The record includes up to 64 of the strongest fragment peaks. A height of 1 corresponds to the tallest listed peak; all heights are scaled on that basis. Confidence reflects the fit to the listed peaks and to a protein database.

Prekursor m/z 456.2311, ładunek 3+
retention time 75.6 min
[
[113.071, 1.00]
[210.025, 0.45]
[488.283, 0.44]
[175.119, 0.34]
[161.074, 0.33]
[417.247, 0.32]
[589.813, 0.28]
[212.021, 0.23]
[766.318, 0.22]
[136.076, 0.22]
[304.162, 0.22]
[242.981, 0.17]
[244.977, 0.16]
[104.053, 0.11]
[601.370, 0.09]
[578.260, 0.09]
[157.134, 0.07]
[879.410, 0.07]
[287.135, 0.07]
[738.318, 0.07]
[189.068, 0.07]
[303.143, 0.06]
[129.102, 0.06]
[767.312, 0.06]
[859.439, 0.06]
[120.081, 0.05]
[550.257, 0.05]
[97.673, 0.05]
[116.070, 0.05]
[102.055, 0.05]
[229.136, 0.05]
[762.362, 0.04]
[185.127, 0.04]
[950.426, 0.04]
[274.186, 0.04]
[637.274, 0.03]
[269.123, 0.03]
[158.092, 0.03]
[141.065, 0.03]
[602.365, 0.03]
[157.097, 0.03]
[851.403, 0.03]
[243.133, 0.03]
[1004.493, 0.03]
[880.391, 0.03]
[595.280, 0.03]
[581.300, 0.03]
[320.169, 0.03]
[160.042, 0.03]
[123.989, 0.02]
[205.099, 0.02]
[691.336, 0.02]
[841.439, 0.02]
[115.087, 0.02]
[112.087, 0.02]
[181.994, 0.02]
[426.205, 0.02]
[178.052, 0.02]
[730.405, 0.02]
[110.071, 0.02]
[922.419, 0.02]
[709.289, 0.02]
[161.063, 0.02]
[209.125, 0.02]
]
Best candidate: GMYREELAIER, 99%
Formula: C58H95N17O19S
Theoretical neutral mass: 1365.6711 Da
Precursor error: +0.3 ppm
Bond coverage: 8 of 10
Protein: Uncharacterized protein (LtaPh_3663500, A0A640KWH9)
Neutral mass: 1365.671 Da
Stretches of unproven order: G1-M2, Y3-R4
Fragment annotation: 488.283 (y4+), 175.119 (y1+), 161.074 (a2+), 417.247 (y3+), 589.813 (y9++), 766.318 (b6+), 136.076 (imm Y), 304.162 (y2+), 104.053 (imm M), 601.370 (y5+), 578.260 (int(YREE)), 157.134 (int(LA-CO)), 879.410 (b7+), 287.135 (y2-NH3+), 189.068 (b2+), 859.439 (y7+), 102.055 (imm E), 185.127 (int(LA)), 950.426 (b8+), 637.274 (b5+), 158.092 (y1-NH3+), 851.403 (a7+), 243.133 (int(EL)), 581.300 (y9-NH3++), 841.439 (y7-H2O+), 112.087 (imm R-NH3), 730.405 (y6+), 209.125 (y3++)

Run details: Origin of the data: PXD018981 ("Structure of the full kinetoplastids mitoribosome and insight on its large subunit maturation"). The study covers Leishmania tarentolae and Trypanosoma cruzi cruzi. Digestion was done with trypsin. The mass spectrometer used for acquisition was Q Exactive.